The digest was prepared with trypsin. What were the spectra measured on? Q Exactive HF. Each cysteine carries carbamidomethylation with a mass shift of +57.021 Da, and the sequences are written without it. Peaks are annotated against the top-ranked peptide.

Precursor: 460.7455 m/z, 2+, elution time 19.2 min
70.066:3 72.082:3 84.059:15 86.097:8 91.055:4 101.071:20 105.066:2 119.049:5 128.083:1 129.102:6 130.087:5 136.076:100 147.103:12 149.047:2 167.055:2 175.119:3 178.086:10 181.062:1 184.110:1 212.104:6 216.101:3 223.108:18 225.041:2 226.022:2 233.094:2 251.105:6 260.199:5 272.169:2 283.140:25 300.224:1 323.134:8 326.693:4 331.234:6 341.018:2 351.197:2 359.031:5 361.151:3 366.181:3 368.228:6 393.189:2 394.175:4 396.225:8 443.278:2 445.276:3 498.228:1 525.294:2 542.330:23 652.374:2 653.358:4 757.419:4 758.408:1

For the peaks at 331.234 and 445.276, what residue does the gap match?
The spacing comes out at 114.042. That corresponds to asparagine (N), residue mass 114.043.

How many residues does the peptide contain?
It contains 8 residues.

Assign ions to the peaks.
260.199 is y2+, 331.234 is y3+, 445.276 is y4+, 542.330 is y5+, 757.419 is y7+, 251.105 is b2+, 129.102 is y1-H2O+, 130.087 is y1-NH3+, 653.358 is y6-NH3+, 233.094 is b2-H2O+, 361.151 is b3-H2O+, 223.108 is a2+, 184.110 is int(PN-CO), 212.104 is int(PN), 283.140 is int(PNA), 396.225 is int(PNAI), 70.066 is imm(P), 86.097 is imm(L/I), 101.071 is imm(Q), 136.076 is imm(Y)

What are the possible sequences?
YSQPNAIK
P(correct): 99%

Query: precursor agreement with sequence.
Against the calculated m/z of 460.7454, the error is +0.1 ppm.